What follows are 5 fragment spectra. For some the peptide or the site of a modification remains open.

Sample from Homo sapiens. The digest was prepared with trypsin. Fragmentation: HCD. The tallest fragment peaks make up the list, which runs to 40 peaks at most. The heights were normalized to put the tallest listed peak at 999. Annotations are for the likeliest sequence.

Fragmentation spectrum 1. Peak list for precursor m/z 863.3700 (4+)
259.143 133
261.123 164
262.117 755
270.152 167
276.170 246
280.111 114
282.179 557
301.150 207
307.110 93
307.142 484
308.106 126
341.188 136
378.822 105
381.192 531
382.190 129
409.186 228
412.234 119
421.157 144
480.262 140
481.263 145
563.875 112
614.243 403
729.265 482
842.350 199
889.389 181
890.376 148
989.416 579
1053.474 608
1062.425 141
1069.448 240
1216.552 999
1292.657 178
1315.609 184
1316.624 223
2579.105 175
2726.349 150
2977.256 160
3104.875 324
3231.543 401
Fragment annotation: y7 at 989.416; y2 at 307.142; y5 at 729.265; y4 at 614.243; b2 at 276.170; y6 at 842.350; b2-17 at 259.143
Suggested sequence: FKPYC[+57.0215]NFDKYDEDHSGDDKVFLDC[+57.0215]FC[+57.0215]K at M+1, 60%

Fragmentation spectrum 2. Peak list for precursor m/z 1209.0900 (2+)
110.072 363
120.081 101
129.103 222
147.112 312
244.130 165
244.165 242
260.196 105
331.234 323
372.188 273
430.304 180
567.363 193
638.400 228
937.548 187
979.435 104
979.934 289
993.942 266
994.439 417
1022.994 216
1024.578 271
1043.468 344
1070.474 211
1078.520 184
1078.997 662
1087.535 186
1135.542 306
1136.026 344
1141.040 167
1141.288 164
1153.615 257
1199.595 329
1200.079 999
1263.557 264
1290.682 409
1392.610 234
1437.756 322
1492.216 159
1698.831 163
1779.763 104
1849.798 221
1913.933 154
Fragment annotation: parent-17(2+) at 1200.079; b20(2+) at 1078.997; b18(2+) 13C at 994.439; y12 at 1290.682; H immonium at 110.072; b19(2+) at 1043.468; parent-18(2+) at 1199.595; y3 at 331.234; y13 at 1437.756; y1 at 147.112; b21(2+) at 1135.542; b4 at 372.188; y10 at 1024.578; b18(2+) at 993.942; b11 at 1263.557; y11 at 1153.615; b12 at 1392.610; y6 at 638.400; y1-18 at 129.103; b17 at 1849.798; y18(2+) at 1022.994; b20-17(2+) at 1070.474; y5 at 567.363; y9 at 937.548; y19-17(2+) at 1078.520; y4 at 430.304; b3 at 244.130; y15 at 1698.831; y17 at 1913.933; y2 at 260.196; b9 at 979.435; F immonium at 120.081
Suggested sequence: SGVQMNTNFFHESGLEAHVALK at M+1, 90%

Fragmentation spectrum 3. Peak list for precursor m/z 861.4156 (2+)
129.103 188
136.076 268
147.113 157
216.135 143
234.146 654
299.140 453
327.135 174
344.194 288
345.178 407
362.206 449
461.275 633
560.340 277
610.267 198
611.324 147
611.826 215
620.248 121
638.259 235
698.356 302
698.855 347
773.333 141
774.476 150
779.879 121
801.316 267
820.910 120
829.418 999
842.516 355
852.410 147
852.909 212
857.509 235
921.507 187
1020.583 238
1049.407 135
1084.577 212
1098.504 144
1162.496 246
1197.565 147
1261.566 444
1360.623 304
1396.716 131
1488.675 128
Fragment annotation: parent-64(2+) at 829.418; y2 at 234.146; y4 at 461.275; a2 at 299.140; y3 at 362.206; b10 at 1261.566; y3-17 at 345.178; y12(2+) 13C at 698.855; b11 at 1360.623; y12(2+) at 698.356; y3-18 at 344.194; y5 at 560.340; Y immonium at 136.076; b6 at 801.316; b9 at 1162.496; y9-64 at 1020.583; b5 at 638.259; y8-64 at 857.509; y10(2+) 13C at 611.826; y9 at 1084.577; parent-17(2+) at 852.909; a5 at 610.267; y1-18 at 129.103; y8 at 921.507; b2 at 327.135; y1 at 147.113; y7 at 774.476; y10(2+) at 611.324; parent-18(2+) at 852.410; b10-64 at 1197.565; y2-18 at 216.135; a6 at 773.333; b8 at 1049.407; b12 at 1488.675; b5-18 at 620.248; y13(2+) at 779.879
Suggested sequence: YYSSHYM[+15.9949]TLVVQSK, 99%

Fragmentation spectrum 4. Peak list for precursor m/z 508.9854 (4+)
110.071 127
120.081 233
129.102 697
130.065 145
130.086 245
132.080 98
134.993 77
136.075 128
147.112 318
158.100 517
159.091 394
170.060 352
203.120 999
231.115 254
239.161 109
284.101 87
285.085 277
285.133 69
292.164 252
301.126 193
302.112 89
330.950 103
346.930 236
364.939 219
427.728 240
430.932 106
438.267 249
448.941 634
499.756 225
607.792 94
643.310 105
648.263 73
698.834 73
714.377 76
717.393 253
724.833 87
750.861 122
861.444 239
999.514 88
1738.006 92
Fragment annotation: a2 at 203.120; y1-18 at 129.102; W immonium at 159.091; y1 at 147.112; b2 at 231.115; internal-YK at 292.164; y3 at 438.267; y1-17 at 130.086; y6 at 861.444; F immonium at 120.081; y7(2+) at 499.756; Y immonium at 136.075; H immonium at 110.071; y12(2+) at 750.861; y10(2+) at 643.310; y9(2+) at 607.792; internal-WD at 302.112; y5 at 714.377; internal-HF at 285.133
Suggested sequence: MVWDSQASEHFFEYKK at M+1, 90%

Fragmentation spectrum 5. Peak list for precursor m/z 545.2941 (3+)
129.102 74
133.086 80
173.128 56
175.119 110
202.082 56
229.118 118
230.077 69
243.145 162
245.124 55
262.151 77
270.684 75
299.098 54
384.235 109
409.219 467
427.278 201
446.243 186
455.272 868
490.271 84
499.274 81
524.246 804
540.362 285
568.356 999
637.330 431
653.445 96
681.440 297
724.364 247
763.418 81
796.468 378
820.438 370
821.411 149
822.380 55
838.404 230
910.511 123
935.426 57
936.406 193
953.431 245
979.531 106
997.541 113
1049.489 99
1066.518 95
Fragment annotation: b5 at 568.356; b4 at 455.272; y4 at 524.246; y3 at 409.219; y5 at 637.330; b7 at 796.468; b6 at 681.440; a5 at 540.362; y6 at 724.364; y8 at 953.431; y7 at 838.404; a4 at 427.278; y8-17 at 936.406; b8 at 910.511; internal-LD at 229.118; b9 at 997.541; y1 at 175.119; b3 at 384.235; b9-18 at 979.531; y9-17 at 1049.489; a6 at 653.445; y9 at 1066.518; b9-18(2+) at 490.271; b9(2+) at 499.274; y2 at 262.151; internal-DN at 230.077; y8-18 at 935.426; internal-NS at 202.082; y2-17 at 245.124
Suggested sequence: RINAILDNSLDFSR, 99%